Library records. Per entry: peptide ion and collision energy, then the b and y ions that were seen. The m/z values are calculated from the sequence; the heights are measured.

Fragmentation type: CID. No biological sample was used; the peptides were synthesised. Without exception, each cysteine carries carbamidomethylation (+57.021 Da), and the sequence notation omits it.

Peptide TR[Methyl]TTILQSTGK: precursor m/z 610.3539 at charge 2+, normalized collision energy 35
	204.134 (20) (y2)
	272.172 (4) (b2)
	294.179 (3) (b5(2+))
	305.182 (25) (y3)
	317.182 (2) (y6(2+))
	350.721 (3) (b6(2+))
	373.219 (14) (b3)
	373.724 (13) (y7(2+))
	392.214 (46) (y4)
	414.751 (4) (b7(2+))
	424.248 (2) (y8(2+))
	458.267 (9) (b8(2+))
	474.267 (9) (b4)
	474.772 (2) (y9(2+))
	520.273 (18) (y5)
	537.301 (3) (b10(2+))
	587.351 (49) (b5)
	633.357 (21) (y6)
	700.435 (63) (b6)
	746.441 (19) (y7)
	828.494 (100) (b7)
	847.488 (11) (y8)
	915.526 (42) (b8)
	948.536 (29) (y9)
	1016.573 (50) (b9)
	1073.595 (47) (b10)

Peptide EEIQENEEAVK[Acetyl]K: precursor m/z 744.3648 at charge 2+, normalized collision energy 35
	259.092 (10) (b2)
	317.218 (79) (y2)
	372.177 (12) (b3)
	373.208 (3) (y6(2+))
	416.287 (36) (y3)
	487.324 (42) (y4)
	500.235 (6) (b4)
	558.780 (52) (y9(2+))
	615.322 (79) (y10(2+))
	616.366 (39) (y5)
	629.278 (11) (b5)
	671.312 (2) (b11(2+))
	679.844 (7) (y11(2+))
	859.452 (78) (y7)
	872.363 (7) (b7)
	988.495 (100) (y8)
	1001.406 (10) (b8)
	1072.443 (12) (b9)
	1116.553 (55) (y9)
	1171.511 (30) (b10)
	1229.637 (12) (y10)
	1341.617 (31) (b11)

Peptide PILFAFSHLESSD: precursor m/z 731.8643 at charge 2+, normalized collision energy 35
	211.144 (5) (b2)
	221.077 (4) (y2)
	308.109 (13) (y3)
	324.228 (15) (b3)
	437.151 (5) (y4)
	457.250 (6) (b8(2+))
	471.297 (14) (b4)
	496.720 (2) (y9(2+))
	513.792 (5) (b9(2+))
	542.334 (19) (b5)
	550.235 (6) (y5)
	570.254 (3) (y10(2+))
	578.313 (35) (b10(2+))
	621.830 (50) (b11(2+))
	626.796 (5) (y11(2+))
	665.346 (37) (b12(2+))
	683.338 (5) (y12(2+))
	687.294 (25) (y6)
	689.402 (23) (b6)
	774.326 (21) (y7)
	776.434 (6) (b7)
	913.493 (14) (b8)
	921.395 (36) (y8)
	992.432 (33) (y9)
	1026.577 (23) (b9)
	1139.500 (34) (y10)
	1155.620 (100) (b10)
	1242.652 (18) (b11)
	1252.584 (31) (y11)
	1329.684 (2) (b12)

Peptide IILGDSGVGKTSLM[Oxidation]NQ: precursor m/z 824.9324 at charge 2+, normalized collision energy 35
	261.119 (8) (y2)
	340.259 (5) (b3)
	397.281 (2) (b4)
	408.155 (15) (y3)
	470.777 (4) (b10(2+))
	512.308 (11) (b5)
	521.239 (7) (y4)
	564.817 (1) (b12(2+))
	599.340 (7) (b6)
	608.271 (9) (y5)
	655.306 (9) (y13(2+))
	656.361 (9) (b7)
	694.876 (13) (b14(2+))
	709.319 (22) (y6)
	711.848 (100) (y14(2+))
	751.898 (47) (b15(2+))
	755.430 (50) (b8)
	768.390 (9) (y15(2+))
	812.451 (6) (b9)
	837.413 (13) (y7)
	894.435 (81) (y8)
	940.546 (22) (b10)
	993.503 (12) (y9)
	1041.594 (23) (b11)
	1050.525 (27) (y10)
	1128.626 (13) (b12)
	1137.557 (22) (y11)
	1241.710 (28) (b13)
	1252.584 (5) (y12)
	1309.605 (19) (y13)
	1388.745 (25) (b14)
	1422.689 (7) (y14)
	1502.788 (5) (b15)

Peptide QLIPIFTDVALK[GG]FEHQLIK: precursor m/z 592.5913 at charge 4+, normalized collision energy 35
	355.234 (2) (b3)
	447.594 (1) (y10(3+))
	452.287 (1) (b4)
	457.758 (1) (y7(2+))
	480.617 (3) (y11(3+))
	518.959 (3) (y12(3+))
	552.642 (17) (y13(3+))
	565.371 (6) (b5)
	578.827 (3) (y8(2+))
	601.665 (8) (y14(3+))
	635.369 (6) (y9(2+))
	665.695 (19) (b16(3+))
	670.888 (17) (y10(2+))
	671.710 (100) (y16(3+))
	703.389 (2) (b17(3+))
	709.405 (5) (y17(3+))
	712.439 (4) (b6)
	720.422 (7) (y11(2+))
	777.936 (14) (y12(2+))
	828.459 (12) (y13(2+))
	901.994 (6) (y14(2+))
	928.514 (2) (b8)
	1007.062 (2) (y16(2+))

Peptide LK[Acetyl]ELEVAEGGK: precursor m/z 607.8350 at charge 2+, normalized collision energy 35
	261.156 (5) (y3)
	284.197 (29) (b2)
	328.187 (1) (b5(2+))
	390.198 (5) (y4)
	413.239 (22) (b3)
	461.235 (13) (y5)
	526.324 (7) (b4)
	551.293 (18) (y10(2+))
	560.304 (13) (y6)
	655.366 (5) (b5)
	689.346 (19) (y7)
	754.435 (6) (b6)
	802.430 (34) (y8)
	825.472 (4) (b7)
	931.473 (100) (y9)
	954.514 (5) (b8)
	1068.557 (1) (b10)
	1101.579 (2) (y10)

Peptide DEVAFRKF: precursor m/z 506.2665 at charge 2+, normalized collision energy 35
	166.086 (1) (y1)
	245.077 (100) (b2)
	344.145 (5) (b3)
	384.232 (14) (y6(2+))
	415.182 (2) (b4)
	448.753 (8) (y7(2+))
	450.282 (2) (y3)
	597.351 (8) (y4)
	668.388 (21) (y5)
	718.352 (2) (b6)
	767.456 (9) (y6)
	846.447 (2) (b7)